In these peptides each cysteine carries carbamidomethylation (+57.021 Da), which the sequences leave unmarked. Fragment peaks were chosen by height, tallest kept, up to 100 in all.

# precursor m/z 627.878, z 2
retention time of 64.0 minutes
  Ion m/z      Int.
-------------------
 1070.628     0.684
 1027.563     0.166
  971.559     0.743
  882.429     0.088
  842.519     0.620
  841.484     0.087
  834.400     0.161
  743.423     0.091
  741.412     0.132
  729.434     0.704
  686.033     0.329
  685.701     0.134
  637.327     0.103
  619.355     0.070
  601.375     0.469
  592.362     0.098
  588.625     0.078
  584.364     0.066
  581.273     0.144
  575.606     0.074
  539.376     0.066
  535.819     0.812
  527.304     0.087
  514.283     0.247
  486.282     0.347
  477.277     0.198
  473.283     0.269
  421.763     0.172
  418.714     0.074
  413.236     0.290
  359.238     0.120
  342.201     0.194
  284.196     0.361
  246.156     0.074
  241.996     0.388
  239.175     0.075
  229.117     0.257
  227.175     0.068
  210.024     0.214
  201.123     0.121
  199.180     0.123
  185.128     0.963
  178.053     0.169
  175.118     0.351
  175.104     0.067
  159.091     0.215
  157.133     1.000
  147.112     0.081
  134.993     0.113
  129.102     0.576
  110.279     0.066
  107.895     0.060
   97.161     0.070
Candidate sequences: {"AIVELQKNIAR": "very strong, 99%"}
Chemical formula: C55H99N17O16
Monoisotopic mass: 1253.7456 Da
Matched intensity: 67%
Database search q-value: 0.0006
Source protein: Malate dehydrogenase (C3747_335g15, A0A2V2VB61)
Position in protein: 301-311
Precursor neutral mass: 1253.741 Da
Annotated peaks: 175.118 is y1 +R | 246.156 is y2 +A | 359.238 is y3 +I | 473.283 is y4 +N | 601.375 is y5 +K | 729.434 is y6 +Q | 842.519 is y7 +L | 421.763 is y7^2 | 971.559 is y8 +E | 486.282 is y8^2 | 1070.628 is y9 +V | 535.819 is y9^2 | 592.362 is y10^2 +I | 185.128 is b2 +AI | 284.196 is b3 +V | 413.236 is b4 +E | 477.277 is y8-H2O^2 | 527.304 is y9-NH3^2 | 157.133 is a2 | 201.123 is internal-VE-CO | 229.117 is internal-VE | 342.201 is internal-IVE

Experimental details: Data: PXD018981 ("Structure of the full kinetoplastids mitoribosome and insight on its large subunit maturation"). The study's record names Leishmania tarentolae and Trypanosoma cruzi cruzi. For digestion, trypsin was used. Spectrometer: Q Exactive.